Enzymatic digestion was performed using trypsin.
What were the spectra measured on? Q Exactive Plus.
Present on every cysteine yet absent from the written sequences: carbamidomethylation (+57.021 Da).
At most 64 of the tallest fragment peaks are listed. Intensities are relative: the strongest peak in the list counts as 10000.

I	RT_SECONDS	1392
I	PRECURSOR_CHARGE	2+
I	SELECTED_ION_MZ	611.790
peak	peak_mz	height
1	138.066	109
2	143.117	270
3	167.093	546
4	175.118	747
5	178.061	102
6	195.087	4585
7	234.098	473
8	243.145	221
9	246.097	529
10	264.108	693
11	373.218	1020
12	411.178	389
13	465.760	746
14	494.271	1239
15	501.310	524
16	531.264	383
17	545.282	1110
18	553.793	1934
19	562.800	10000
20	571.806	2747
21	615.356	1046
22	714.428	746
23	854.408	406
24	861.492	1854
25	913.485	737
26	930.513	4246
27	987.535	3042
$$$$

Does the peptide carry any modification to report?
Yes. The peptide carries the following: phosphorylation on S3.

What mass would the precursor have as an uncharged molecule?
Result 1221.565 Da; calc: (m/z − 1.00728) × 2.

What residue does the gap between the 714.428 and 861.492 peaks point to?
The residue matching the gap of 147.064 is phenylalanine (F), residue mass 147.068.

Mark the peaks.
175.118 = y1, 373.218 = y3, 501.310 = y4, 615.356 = y5, 714.428 = y6, 861.492 = y7, 195.087 = b2, 930.513 = y8-H3PO4, 465.760 = y8-H3PO4 2+, 987.535 = y9-H3PO4, 494.271 = y9-H3PO4 2+, 264.108 = b3-H3PO4, 411.178 = b4-H3PO4, 167.093 = a2, 562.800 = precursor-H3PO4 2+, 243.145 = int. NK

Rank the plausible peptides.
HGS[Phospho]FVNKPTR [almost certain]

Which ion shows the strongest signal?
The signal at m/z 562.800 corresponds to precursor-H3PO4 2+, namely the whole peptide after loss of phosphoric acid.